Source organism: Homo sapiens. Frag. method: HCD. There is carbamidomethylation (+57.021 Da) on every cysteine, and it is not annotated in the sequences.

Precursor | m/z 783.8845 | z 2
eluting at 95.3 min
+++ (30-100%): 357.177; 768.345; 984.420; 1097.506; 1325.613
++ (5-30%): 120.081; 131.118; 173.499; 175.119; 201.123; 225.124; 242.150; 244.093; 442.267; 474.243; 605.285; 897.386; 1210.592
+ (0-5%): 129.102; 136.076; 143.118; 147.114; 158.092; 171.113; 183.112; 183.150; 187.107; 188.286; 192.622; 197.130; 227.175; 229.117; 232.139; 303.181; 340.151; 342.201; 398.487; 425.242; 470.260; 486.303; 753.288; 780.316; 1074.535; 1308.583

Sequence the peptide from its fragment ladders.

For the precursor at m/z 783.8845 in charge state 2+, the neutral mass is 1565.754 Da.

y ladder from the C-terminus, baseline water + proton = 19.018:
y1 175.119: +156.101 = R
y2 232.139: +57.020 = G
y3 303.181: +71.042 = A
y5 474.243: +171.062 = a gap that may be G + N (this step gives no order)
y6 605.285: +131.042 = M
y7 768.345: +163.060 = Y
y8 897.386: +129.041 = E
y9 984.420: +87.034 = S
y10 1097.506: +113.086 = L/I
y11 1210.592: +113.086 = L/I
y12 1325.613: +115.021 = D
Final y -> MH+: 241.15 = a gap that may be L/I + Q (this step gives no order)

Reading from the N-terminal end, the b series starts at a proton (1.007):
b2 242.150: +241.143 = a gap that may be L/I + Q (this step gives no order)
b3 357.177: +115.027 = D
b4 470.260: +113.083 = L/I

So far the sequence reads [241.143 Da]DLLSEYM[171.062 Da]AGR, with masses in place of the unread parts. Each L may be isoleucine.

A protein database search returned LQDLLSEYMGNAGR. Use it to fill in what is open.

The gap of 241.143 is LQ, calculated 241.143.
The gap of 171.062 is GN, calculated 171.064.
The whole peptide comes to 1565.751 Da, against 1565.754 measured.

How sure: very strong, 99%
Interpreted peaks: 175.119 y(1), 232.139 y(2), 303.181 y(3), 474.243 y(5), 605.285 y(6), 768.345 y(7), 897.386 y(8), 984.420 y(9), 1097.506 y(10), 1210.592 y(11), 1325.613 y(12), 242.150 b(2), 357.177 b(3), 470.260 b(4), 158.092 y(1)-NH3, 1308.583 y(12)-NH3, 225.124 b(2)-NH3, 340.151 b(3)-NH3, 442.267 a(4), 183.112 int LS-H2O, 201.123 int LS, 227.175 int LL, 229.117 int DL, 244.093 int QD, 342.201 int DLL, 136.076 Y immonium